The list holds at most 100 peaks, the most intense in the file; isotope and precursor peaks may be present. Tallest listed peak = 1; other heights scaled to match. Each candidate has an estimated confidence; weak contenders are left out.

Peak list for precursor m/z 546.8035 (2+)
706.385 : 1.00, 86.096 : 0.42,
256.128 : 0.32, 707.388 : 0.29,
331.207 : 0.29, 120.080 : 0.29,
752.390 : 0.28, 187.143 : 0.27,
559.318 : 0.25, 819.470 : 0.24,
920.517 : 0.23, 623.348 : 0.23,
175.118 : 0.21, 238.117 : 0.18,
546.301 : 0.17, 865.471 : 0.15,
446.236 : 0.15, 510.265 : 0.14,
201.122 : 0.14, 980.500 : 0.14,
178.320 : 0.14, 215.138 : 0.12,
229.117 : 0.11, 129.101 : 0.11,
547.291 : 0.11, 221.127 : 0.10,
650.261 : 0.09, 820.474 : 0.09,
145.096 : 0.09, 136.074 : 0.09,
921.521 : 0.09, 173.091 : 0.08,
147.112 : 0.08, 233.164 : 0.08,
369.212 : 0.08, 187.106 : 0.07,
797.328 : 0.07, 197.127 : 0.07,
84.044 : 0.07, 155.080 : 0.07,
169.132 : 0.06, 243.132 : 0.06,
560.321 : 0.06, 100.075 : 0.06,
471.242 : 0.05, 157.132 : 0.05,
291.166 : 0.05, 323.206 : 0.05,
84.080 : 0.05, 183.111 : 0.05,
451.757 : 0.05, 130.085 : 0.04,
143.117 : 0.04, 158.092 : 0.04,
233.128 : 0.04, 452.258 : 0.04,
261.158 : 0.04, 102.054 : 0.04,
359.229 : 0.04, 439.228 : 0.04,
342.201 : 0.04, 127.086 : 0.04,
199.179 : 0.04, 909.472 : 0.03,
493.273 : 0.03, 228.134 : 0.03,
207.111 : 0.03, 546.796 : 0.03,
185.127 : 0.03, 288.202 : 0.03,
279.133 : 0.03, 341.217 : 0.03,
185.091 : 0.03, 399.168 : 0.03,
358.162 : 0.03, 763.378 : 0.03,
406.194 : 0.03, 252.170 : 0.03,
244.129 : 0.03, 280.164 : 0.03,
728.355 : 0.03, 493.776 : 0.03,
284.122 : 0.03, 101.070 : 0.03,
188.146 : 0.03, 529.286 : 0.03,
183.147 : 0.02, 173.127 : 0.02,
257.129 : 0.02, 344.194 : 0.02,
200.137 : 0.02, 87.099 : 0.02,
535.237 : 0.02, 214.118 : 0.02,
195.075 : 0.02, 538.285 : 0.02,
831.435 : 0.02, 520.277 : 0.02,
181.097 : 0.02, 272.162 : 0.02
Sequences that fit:
- ATTIFLDGVR - confident
Chemical formula: C49H81N13O15
Calculated monoisotopic mass: 1091.5975 Da
Explained intensity: 57%
Cleavages seen: 7 of 9
Specificity: one end was not made by the enzyme
Order not shown by the fragments: A1-T2, G8-V9
Marked peaks:
86.096 imm. L/I
87.099 imm. L/I iso1
120.080 imm. F
145.096 a(2)+
155.080 b(2)-H2O+
158.092 y(1)-NH3+
173.091 b(2)+
175.118 y(1)+
187.143 internal-TI-CO
188.146 internal-TI-CO iso1
197.127 internal-TI-H2O
201.122 internal-LD-CO
215.138 internal-TI
229.117 internal-LD
233.164 internal-IF-CO
256.128 b(3)-H2O+
257.129 b(3)-H2O+ iso1
261.158 internal-IF
280.164 y(5)++
331.207 y(3)+
369.212 b(4)-H2O+
446.236 y(4)+
451.757 y(8)-H2O++
452.258 y(8)-H2O++ iso1
559.318 y(5)+
560.321 y(5)+ iso1
706.385 y(6)+
707.388 y(6)+ iso1
819.470 y(7)+
820.474 y(7)+ iso1
920.517 y(8)+
921.521 y(8)+ iso1

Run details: This sample is of Methanococcus maripaludis origin. The study identifies proteins that interact with the nickel metallochaperones HypA and HypB in the methanogen Methanococcus maripaludis. Strep-tagged HypA or HypB was overexpressed in M. maripaludis and affinity purified, and co-purifying proteins were identified by LC-MS/MS. Sample conditions: material: Strep-Tactin affinity-purified protein complexes. Digested with trypsin. MS instrument: Orbitrap Fusion Lumos.